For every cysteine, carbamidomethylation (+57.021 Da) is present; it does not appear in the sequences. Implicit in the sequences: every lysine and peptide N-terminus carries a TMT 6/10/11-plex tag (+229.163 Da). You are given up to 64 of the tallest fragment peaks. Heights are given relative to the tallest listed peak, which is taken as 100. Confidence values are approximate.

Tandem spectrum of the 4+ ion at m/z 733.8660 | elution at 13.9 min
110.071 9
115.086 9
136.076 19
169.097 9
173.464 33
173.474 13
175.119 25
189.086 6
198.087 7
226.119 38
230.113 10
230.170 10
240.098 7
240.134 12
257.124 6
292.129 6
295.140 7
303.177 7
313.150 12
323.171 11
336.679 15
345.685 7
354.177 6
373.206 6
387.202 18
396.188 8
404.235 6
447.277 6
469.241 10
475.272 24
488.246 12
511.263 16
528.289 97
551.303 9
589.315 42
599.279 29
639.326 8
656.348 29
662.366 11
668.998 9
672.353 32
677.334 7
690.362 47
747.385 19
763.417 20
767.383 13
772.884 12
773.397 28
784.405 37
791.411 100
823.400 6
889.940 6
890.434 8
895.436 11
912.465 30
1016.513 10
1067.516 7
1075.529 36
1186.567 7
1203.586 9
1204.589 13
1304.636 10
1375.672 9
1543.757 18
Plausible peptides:
1) SSANTTPQSTGQPAATQYQQQPQQR (prob. 0.99)
Formula: C118[13C]4H195N38[15N]O45; Monoisotopic mass: 2931.4274 Da; Precursor mass error: +2.6 ppm; Protein match: Nudix hydrolase domain-containing protein (CTHT_0071040, G0SFJ3); Stretches of unproven order: S1-S2, P7-Q8, S9-Q12, P13-A14, P22-Q23
Marked peaks:
- y(1)+, 175.119
- y(2)+, 303.177
- y(4)+, 528.289
- y(5)+, 656.348
- y(6)+, 784.405
- y(7)+, 912.465
- y(8)+, 1075.529
- y(9)+, 1203.586
- y(10)+, 1304.636
- y(11)+, 1375.672
- y(13)+, 1543.757
- b(2)+, 404.235
- b(3)+, 475.272
- b(4)+, 589.315
- b(5)+, 690.362
- b(6)+, 791.411
- b(8)+, 1016.513
- y(4)-NH3+, 511.263
- y(5)-NH3+, 639.326
- y(6)-NH3+, 767.383
- y(7)-NH3+, 895.436
- b(5)-H2O+, 672.353
- b(6)-H2O+, 773.397
- a(3)+, 447.277
- a(5)+, 662.366
- a(6)+, 763.417
- PA internal, 169.097
- ST internal, 189.086
- PQ internal, 226.119
- TQ internal, 230.113
- PAA internal, 240.134
- QQ internal, 257.124
- QY internal, 292.129
- PQS-H2O internal, 295.140
- PQS internal, 313.150
- QQP internal, 354.177
- PAATQ internal, 469.241
- PQSTGQ internal, 599.279
- imm Y, 136.076
- cleaved tag, 230.170
- y(9)+ isotope, 1204.589

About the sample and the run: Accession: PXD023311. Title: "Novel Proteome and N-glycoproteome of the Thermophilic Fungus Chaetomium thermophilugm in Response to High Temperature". The sample originates from Thermochaetoides thermophila. Conditions of this sample: strain: CGMCC 3.17990; material: mycelium; medium: CCM medium; time: 3 days growth; temperature: 30, 50 and 55 °C mixed in one TMT set; fraction: 3. Proteolytic enzyme: trypsin. Instrument: Q Exactive Plus, HCD.